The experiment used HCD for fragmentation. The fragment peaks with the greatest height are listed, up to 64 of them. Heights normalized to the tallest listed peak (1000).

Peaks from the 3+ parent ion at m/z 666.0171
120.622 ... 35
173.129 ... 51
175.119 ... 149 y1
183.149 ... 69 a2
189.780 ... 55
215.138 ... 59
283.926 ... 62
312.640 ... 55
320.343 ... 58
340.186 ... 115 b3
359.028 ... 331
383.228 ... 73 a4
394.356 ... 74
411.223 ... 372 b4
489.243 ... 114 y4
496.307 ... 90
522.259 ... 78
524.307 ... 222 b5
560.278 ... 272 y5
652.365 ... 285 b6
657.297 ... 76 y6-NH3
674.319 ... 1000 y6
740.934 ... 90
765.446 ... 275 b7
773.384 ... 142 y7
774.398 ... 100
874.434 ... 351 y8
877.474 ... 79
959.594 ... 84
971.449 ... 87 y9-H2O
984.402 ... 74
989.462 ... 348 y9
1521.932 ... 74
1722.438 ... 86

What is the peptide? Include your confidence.
PLEAIQLELDTVNAQADR
Certainty: 0.99

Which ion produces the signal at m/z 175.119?
The m/z 175.119 peak is y1, meaning the last residue (R), charge 1+.